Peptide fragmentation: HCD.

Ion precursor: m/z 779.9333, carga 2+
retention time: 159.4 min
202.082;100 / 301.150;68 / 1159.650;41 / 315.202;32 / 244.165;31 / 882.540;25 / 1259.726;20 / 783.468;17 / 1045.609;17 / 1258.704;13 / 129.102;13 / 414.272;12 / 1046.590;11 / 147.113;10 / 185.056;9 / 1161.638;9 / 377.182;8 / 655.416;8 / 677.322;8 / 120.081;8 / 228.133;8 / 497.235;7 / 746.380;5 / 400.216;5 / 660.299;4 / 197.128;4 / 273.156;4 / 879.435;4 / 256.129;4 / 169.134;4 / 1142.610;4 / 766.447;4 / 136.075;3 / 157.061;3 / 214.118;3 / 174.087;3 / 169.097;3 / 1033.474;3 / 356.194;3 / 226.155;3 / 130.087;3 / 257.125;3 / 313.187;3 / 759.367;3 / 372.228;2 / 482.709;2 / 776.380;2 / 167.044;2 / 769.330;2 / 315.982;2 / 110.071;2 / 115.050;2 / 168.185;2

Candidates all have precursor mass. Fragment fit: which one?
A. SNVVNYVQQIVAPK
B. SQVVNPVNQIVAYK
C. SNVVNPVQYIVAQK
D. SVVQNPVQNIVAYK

SNVVNYVQQIVAPK, choice A. Looking at matched b and y ions, we get 15 for A, 1 for B, 7 for C and 1 for D.

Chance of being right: 0.99
Ion assignments:
- y1, 147.113
- y2, 244.165
- y3, 315.202
- y4, 414.272
- y6, 655.416
- y7, 783.468
- y8, 882.540
- y9, 1045.609
- y10, 1159.650
- y11, 1258.704
- b2, 202.082
- b3, 301.150
- b4, 400.216
- b6, 677.322
- b7, 776.380
- y1-18, 129.102
- y1-17, 130.087
- y2-18, 226.155
- y7-17, 766.447
- y10-17, 1142.610
- b2-17, 185.056
- b5-17, 497.235
- b6-17, 660.299
- b7-17, 759.367
- a2, 174.087
- a3, 273.156
- internal AP, 169.097
- internal NV, 214.118
- internal VQ, 228.133
- internal QQ, 257.125
- internal NVV, 313.187
- internal VQQ, 356.194
- internal VNY, 377.182
- Imm-Y, 136.075